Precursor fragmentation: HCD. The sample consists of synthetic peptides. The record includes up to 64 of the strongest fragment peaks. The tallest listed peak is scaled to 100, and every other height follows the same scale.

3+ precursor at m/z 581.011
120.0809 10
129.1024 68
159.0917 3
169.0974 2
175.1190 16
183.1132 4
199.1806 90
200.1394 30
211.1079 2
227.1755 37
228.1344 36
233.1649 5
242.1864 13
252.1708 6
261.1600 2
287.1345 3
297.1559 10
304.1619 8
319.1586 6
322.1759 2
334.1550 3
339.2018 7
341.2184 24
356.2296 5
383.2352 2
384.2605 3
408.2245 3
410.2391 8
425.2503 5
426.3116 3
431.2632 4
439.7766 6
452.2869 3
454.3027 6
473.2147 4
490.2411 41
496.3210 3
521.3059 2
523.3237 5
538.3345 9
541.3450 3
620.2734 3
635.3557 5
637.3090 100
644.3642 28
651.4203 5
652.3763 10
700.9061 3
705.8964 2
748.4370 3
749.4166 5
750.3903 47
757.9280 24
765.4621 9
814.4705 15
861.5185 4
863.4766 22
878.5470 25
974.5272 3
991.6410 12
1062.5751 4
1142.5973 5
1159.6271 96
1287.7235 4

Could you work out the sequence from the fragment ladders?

The precursor appears at m/z 581.011 with charge 3+; its neutral mass is 1740.011 Da.

y ions read from the C-terminal end; the starting point is water plus a proton (19.018):
y1 175.1190: +156.1012 = R
y2 304.1619: +129.0429 = E
y3 490.2411: +186.0792 = W
y4 637.3090: +147.0679 = F
y5 750.3903: +113.0813 = L/I
y6 863.4766: +113.0863 = L/I
y8 1062.5751: +199.0985 = a gap consistent with A + Q
y9 1159.6271: +97.0520 = P
y10 1287.7235: +128.0964 = K
Remainder from the last y ion to MH+: 453.29 = a gap (residues unknown)

The b series is read from the N-terminus and starts from a proton (1.007):
b2 227.1755: +226.1682 = a mass that would fit L/I + L/I
b3 341.2184: +114.0429 = N
b4 454.3027: +113.0843 = L/I
b 878.5470: +424.2443 = a gap (residues unknown)

Partial sequence: [226.1682]NLKP[199.0985]LLFWER. Read L as L or I.

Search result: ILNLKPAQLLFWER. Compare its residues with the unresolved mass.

226.1682 = IL (calculated 226.168)
199.0985 = AQ (calculated 199.096)
The whole peptide comes to 1740.009 Da, against 1740.011 measured.

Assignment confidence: near certain, 99%
Labelled peaks: 175.1190 y1 | 304.1619 y2 | 490.2411 y3 | 637.3090 y4 | 319.1586 y4++ | 750.3903 y5 | 863.4766 y6 | 1062.5751 y8 | 1159.6271 y9 | 1287.7235 y10 | 644.3642 y10++ | 700.9061 y11++ | 757.9280 y12++ | 814.4705 y13++ | 227.1755 b2 | 341.2184 b3 | 454.3027 b4 | 878.5470 b8 | 439.7766 b8++ | 496.3210 b9++ | 287.1345 y2-NH3 | 473.2147 y3-NH3 | 1142.5973 y9-NH3 | 635.3557 y10-H2O++ | 749.4166 y12-NH3++ | 861.5185 b8-NH3 | 431.2632 b8-NH3++ | 199.1806 a2 | 169.0974 internal PA | 200.1394 internal LN-CO | 228.1344 internal LN | 233.1649 internal LF-CO | 242.1864 internal LK | 261.1600 internal LF | 297.1559 internal PAQ | 334.1550 internal FW | 356.2296 internal NLK | 410.2391 internal PAQL | 425.2503 internal KPAQ | 523.3237 internal PAQLL | 120.0809 immonium F | 159.0917 immonium W